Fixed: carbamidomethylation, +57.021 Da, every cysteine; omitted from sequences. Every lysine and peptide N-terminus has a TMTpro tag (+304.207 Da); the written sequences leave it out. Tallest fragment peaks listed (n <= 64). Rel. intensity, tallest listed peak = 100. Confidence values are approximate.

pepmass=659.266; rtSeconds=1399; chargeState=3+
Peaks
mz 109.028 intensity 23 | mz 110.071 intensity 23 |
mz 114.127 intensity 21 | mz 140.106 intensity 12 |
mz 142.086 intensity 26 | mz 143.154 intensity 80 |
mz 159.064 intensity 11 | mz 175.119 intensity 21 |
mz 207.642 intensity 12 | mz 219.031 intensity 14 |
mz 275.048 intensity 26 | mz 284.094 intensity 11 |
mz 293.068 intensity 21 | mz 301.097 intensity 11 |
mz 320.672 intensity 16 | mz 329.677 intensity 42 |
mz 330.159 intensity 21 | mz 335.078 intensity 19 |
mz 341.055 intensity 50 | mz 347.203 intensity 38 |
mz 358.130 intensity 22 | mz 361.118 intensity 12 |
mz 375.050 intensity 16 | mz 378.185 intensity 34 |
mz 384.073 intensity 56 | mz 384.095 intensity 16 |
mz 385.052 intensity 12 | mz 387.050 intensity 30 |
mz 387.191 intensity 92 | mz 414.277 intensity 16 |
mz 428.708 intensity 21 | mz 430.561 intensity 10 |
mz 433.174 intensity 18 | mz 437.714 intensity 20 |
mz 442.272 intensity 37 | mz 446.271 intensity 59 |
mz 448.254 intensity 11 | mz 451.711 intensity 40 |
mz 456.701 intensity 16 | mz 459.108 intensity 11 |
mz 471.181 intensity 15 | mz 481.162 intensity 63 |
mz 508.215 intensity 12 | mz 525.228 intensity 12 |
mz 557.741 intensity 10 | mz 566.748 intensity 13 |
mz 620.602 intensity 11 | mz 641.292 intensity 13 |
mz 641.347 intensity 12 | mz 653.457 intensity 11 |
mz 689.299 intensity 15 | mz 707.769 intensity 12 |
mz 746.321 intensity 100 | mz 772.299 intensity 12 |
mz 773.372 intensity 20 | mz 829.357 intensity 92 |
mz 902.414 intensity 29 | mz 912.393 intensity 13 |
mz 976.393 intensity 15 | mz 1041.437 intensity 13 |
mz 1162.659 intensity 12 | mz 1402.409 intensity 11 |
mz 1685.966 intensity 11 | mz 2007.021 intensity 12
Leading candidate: HTDDEM[Oxidation]T[Phospho]GY[Phospho]VATR (99%)
Mods: oxidation on M6, phosphorylation on T7 and phosphorylation on Y9
Calculated mass: 1974.7756 Da
Explained intensity: 45%
Cleavages seen: 10 of 12
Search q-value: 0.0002
Source protein: Mitogen-activated protein kinase 14 (MAPK14, Q16539)
Location: 174-186
Species: Homo sapiens
Stretches of unproven order: T2-D3, A11-T12
Fragment assignments: 175.119 is y1+, 347.203 is y3+, 446.271 is y4+, 689.299 is y5+, 746.321 is y6+, 442.272 is b1+, 329.677 is b3++, 773.372 is b4+, 387.191 is b4++, 902.414 is b5+, 451.711 is b5++, 525.228 is b6++, 829.357 is y7-H3PO4+, 976.393 is y8-H3PO4+, 320.672 is b3-H2O++, 378.185 is b4-H2O++, 566.748 is b7-H3PO4++, 414.277 is a1+, 110.071 is imm. H

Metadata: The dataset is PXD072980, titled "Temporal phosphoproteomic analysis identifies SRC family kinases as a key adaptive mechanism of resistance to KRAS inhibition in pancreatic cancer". In terms of species, the sample is from Homo sapiens. Conditions of this sample: strain: SU.86.86; material: pancreatic cancer cells. Proteolytic enzyme: trypsin. The instrument was Orbitrap Exploris 480, and the fragmentation method was HCD.